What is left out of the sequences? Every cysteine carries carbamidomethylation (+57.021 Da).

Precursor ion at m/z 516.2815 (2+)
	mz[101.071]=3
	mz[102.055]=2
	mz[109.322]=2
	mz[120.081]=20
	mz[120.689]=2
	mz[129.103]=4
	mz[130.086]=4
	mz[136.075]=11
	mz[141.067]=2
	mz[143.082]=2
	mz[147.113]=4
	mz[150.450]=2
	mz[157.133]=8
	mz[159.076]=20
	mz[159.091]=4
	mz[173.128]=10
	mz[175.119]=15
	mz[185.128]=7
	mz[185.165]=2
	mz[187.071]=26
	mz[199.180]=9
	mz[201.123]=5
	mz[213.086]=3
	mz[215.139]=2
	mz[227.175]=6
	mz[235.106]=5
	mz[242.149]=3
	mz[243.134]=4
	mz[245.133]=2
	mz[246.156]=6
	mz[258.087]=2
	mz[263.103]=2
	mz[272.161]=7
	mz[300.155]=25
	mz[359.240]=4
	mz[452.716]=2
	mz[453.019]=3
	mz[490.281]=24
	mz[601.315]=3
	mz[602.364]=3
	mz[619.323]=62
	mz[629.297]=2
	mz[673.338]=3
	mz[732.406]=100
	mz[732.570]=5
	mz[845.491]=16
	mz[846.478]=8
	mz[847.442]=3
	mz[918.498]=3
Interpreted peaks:
y1 +R	175.12
y2 +A	246.16
y3 +L	359.24
y4 +M	490.28
y5 +E	619.32
y6 +L	732.41
y7 +I	845.49
b2 +DA	187.07
b3 +I	300.16
y5-18	601.32
a2	159.08
a3	272.16
internal AI-28	157.13
internal AI	185.13
internal IL-28	199.18
internal LE-28	215.14
internal IL	227.18
internal LE	243.13
internal ML	245.13
imm E	102.06
Peptide call: DAILEMLAR, probability 0.99
Chemical formula: C44H78N12O14S | Stretches of unproven order: D1-A2

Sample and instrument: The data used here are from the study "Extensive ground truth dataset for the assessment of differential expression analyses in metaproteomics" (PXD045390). The protein sample was treated with trypsin for digestion. Tandem mass spectra were obtained on Orbitrap Exploris 480 by means of HCD fragmentation.